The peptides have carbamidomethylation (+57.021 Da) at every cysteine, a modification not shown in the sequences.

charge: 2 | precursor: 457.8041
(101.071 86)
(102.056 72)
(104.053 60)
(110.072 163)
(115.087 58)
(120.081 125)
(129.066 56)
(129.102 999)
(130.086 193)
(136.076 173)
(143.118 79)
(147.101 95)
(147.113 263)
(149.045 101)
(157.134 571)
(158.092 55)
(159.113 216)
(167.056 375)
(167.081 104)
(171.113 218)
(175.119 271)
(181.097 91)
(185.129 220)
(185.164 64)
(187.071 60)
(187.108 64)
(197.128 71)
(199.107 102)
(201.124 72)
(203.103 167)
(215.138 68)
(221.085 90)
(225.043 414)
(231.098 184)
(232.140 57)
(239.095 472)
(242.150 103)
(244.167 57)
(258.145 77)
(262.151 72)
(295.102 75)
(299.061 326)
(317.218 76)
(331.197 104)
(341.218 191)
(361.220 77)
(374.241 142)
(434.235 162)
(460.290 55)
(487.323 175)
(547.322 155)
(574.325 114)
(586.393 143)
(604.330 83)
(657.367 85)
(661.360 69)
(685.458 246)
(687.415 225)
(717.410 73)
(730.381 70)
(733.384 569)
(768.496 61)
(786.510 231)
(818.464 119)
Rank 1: KTVVLGGLK
Confidence: 0.99
Modifications: none; Elemental formula: C42H79N11O11; Explained intensity: 25%; Backbone bonds with an ion: 7 of 8; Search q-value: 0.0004; Taxon: Chlamydomonas reinhardtii; Measured neutral mass: 913.594 Da
Matched peaks:
(101.071 86) <unassigned>
(102.056 72) <unassigned>
(104.053 60) <unassigned>
(110.072 163) <unassigned>
(115.087 58) <unassigned>
(120.081 125) <unassigned>
(129.066 56) <unassigned>
(129.102 999) <y1-H2O>
(130.086 193) <y1-NH3>
(136.076 173) <unassigned>
(143.118 79) <unassigned>
(147.101 95) <unassigned>
(147.113 263) <y1>
(149.045 101) <unassigned>
(157.134 571) <unassigned>
(158.092 55) <unassigned>
(159.113 216) <unassigned>
(167.056 375) <unassigned>
(167.081 104) <unassigned>
(171.113 218) <unassigned>
(175.119 271) <unassigned>
(181.097 91) <unassigned>
(185.129 220) <unassigned>
(185.164 64) <unassigned>
(187.071 60) <unassigned>
(187.108 64) <unassigned>
(197.128 71) <unassigned>
(199.107 102) <unassigned>
(201.124 72) <unassigned>
(203.103 167) <unassigned>
(215.138 68) <unassigned>
(221.085 90) <unassigned>
(225.043 414) <unassigned>
(231.098 184) <unassigned>
(232.140 57) <unassigned>
(239.095 472) <unassigned>
(242.150 103) <unassigned>
(244.167 57) <y5++>
(258.145 77) <unassigned>
(262.151 72) <unassigned>
(295.102 75) <unassigned>
(299.061 326) <unassigned>
(317.218 76) <y3>
(331.197 104) <unassigned>
(341.218 191) <unassigned>
(361.220 77) <unassigned>
(374.241 142) <y4>
(434.235 162) <unassigned>
(460.290 55) <unassigned>
(487.323 175) <y5>
(547.322 155) <unassigned>
(574.325 114) <unassigned>
(586.393 143) <y6>
(604.330 83) <unassigned>
(657.367 85) <unassigned>
(661.360 69) <unassigned>
(685.458 246) <y7>
(687.415 225) <unassigned>
(717.410 73) <unassigned>
(730.381 70) <unassigned>
(733.384 569) <unassigned>
(768.496 61) <b8>
(786.510 231) <y8>
(818.464 119) <unassigned>

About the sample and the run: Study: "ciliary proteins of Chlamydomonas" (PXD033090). Origin (species): Chlamydomonas reinhardtii. Conditions of this sample: strain: 21gr (CC-1690, mt+); genotype: wild type; material: cilia. Digestion protease: trypsin. Data were collected with HCD fragmentation on Q Exactive HF.